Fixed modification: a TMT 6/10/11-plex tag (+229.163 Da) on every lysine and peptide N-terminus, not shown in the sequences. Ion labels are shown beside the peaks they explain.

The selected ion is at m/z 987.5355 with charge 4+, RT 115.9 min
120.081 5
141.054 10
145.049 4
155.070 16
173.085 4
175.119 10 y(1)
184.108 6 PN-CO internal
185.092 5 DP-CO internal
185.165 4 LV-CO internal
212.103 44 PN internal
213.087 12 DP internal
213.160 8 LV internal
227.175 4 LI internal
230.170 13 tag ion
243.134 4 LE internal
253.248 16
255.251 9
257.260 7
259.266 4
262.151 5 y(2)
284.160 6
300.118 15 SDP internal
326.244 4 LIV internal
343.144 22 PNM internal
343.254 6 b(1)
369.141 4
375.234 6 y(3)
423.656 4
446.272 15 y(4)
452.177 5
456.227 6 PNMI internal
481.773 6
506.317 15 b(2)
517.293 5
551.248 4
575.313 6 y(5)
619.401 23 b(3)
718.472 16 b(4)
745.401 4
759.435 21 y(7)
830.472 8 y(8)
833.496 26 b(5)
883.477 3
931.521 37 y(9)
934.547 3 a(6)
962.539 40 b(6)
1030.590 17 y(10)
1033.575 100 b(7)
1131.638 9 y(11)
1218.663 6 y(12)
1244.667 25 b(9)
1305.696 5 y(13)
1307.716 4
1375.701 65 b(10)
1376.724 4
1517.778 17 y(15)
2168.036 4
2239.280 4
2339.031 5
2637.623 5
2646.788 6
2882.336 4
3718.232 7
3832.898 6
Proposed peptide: LYLVDEAPNMISTLIVLLSDPDSSTVTAALEALSR
Match confidence: very strong, 99%
Modified residues: only the fixed ones
Molecular formula: C172[13C]4H293N40[15N]O58S
Calculated monoisotopic mass: 3946.1063 Da
Source protein: TOG domain-containing protein (KIW84_030259, A0A9D5AZ25)
Species: Pisum sativum
Precursor neutral mass: 3946.113 Da
Order not shown by the fragments: P8-N9, I11-D20, P21-D22, A29-L30

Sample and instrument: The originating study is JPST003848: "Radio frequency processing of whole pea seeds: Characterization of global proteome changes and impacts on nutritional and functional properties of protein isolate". Species: Lathyrus oleraceus subsp. oleraceus. Recorded for this sample: material: seed protein isolate. Digestion of the proteins employed trypsin. MS used: Q Exactive.